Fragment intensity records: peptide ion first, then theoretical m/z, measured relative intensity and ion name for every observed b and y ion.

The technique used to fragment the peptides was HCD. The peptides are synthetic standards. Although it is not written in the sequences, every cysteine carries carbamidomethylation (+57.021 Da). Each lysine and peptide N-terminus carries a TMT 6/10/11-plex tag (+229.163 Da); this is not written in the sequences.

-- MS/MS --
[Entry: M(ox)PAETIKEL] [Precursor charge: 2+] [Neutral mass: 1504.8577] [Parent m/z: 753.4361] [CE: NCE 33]
# Peak m/z	intensity	assignment
377.206	100	b1
474.258	2	b2
481.292	5	y6 2+
545.295	4	b3
565.337	9	y8 2+
618.402	21	y3
623.367	15	b7 2+
674.338	7	b4
687.889	26	b8 2+
731.486	9	y4
775.386	3	b5
832.534	15	y5
888.470	3	b6
961.577	8	y6
1032.614	4	y7
1129.667	78	y8

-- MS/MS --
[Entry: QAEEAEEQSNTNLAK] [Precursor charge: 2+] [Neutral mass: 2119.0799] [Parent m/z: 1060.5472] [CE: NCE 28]
# Peak m/z	intensity	assignment
358.229	67	b1
376.276	100	y1
429.266	34	b2
447.313	71	y2
558.308	45	b3
560.397	21	y3
674.440	26	y4
687.351	56	b4
758.388	39	b5
775.488	18	y5
887.431	50	b6
889.530	12	y6
976.562	42	y7
1016.473	53	b7
1104.621	33	y8
1144.532	31	b8
1231.564	10	b9
1233.664	27	y9
1345.607	7	b10
1362.706	14	y10
1433.743	11	y11
1562.786	7	y12

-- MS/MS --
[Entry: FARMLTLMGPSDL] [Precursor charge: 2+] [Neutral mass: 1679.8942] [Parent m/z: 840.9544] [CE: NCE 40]
# Peak m/z	intensity	assignment
132.102	29	y1
247.129	28	y2
334.161	18	y3
377.239	49	b1
431.214	65	y4
448.276	28	b2
475.278	76	b6 2+
488.235	18	y5
531.820	100	b7 2+
597.340	51	b8 2+
604.377	40	b3
625.851	72	b9 2+
717.894	11	b11 2+
735.417	20	b4
775.407	38	b12 2+
848.501	20	b5
949.549	54	b6
1062.633	55	b7
1193.674	27	b8
1250.695	45	b9

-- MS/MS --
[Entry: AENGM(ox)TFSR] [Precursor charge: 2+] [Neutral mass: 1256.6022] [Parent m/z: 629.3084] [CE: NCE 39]
# Peak m/z	intensity	assignment
175.119	100	y1
262.151	15	y2
301.207	43	b1
409.219	66	y3
430.250	48	b2
510.267	24	y4
544.293	22	b3
601.314	47	b4
748.350	18	b5
828.367	4	y7
849.397	14	b6
957.409	4	y8
996.466	6	b7
1083.498	5	b8

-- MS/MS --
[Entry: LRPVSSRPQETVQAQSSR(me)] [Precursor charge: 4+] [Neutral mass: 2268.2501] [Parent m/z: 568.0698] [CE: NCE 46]
# Peak m/z	intensity	assignment
189.135	100	y1
250.181	37	b2 2+
276.167	25	y2
343.254	28	b1
363.199	56	y3
391.758	9	b5 2+
435.274	17	b6 2+
460.603	17	b10 3+
491.257	38	y4
494.286	23	b11 3+
499.355	11	b2
513.325	9	b7 2+
527.309	21	b12 3+
561.851	47	b8 2+
562.294	79	y5
569.995	31	b13 3+
593.674	10	b14 3+
690.353	47	y6
740.925	16	b11 2+
787.898	11	y14 2+
789.421	14	y7
790.460	24	b12 2+
854.489	20	b13 2+
869.541	7	b6
885.958	15	y16 2+
890.469	21	y8
1244.623	13	y11